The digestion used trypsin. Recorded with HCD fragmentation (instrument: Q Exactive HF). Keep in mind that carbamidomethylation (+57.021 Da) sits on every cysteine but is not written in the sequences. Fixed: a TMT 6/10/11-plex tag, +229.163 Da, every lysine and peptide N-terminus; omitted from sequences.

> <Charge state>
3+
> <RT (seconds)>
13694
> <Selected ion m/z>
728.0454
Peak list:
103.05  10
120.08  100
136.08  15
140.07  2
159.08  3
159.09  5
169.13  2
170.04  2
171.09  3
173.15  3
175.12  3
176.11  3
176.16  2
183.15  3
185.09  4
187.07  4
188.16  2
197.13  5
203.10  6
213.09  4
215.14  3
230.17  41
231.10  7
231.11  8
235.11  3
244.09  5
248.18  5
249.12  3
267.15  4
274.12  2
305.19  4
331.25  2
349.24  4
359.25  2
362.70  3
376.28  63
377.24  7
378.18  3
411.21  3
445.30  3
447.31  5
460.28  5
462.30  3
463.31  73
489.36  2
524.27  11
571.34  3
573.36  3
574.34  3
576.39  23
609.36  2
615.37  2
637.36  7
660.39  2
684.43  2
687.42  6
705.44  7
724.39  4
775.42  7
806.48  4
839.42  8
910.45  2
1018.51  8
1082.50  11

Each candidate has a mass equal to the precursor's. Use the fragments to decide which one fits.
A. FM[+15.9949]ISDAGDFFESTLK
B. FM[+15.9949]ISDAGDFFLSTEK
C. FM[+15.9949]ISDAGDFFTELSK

C
A count of matched b and y ions gives 10 for A, 9 for B and 12 for C.

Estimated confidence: very high, 99%
Assigned peaks: 376.28 = y1; 463.31 = y2; 576.39 = y3; 705.44 = y4; 806.48 = y5; 377.24 = b1; 524.27 = b2; 637.36 = b3; 724.39 = b4; 839.42 = b5; 910.45 = b6; 1082.50 = b8; 359.25 = y1-NH3; 445.30 = y2-H2O; 687.42 = y4-H2O; 460.28 = b2-CH4SO; 573.36 = b3-CH4SO; 660.39 = b4-CH4SO; 775.42 = b5-CH4SO; 1018.51 = b8-CH4SO; 349.24 = a1; 609.36 = a3; 159.08 = int. DA-CO; 187.07 = int. DA; 203.10 = int. TE-CO; 213.09 = int. TE-H2O; 231.10 = int. TE; 231.11 = int. FT-H2O; 244.09 = int. DAG; 249.12 = int. FT; 120.08 = imm(F); 230.17 = cleaved tag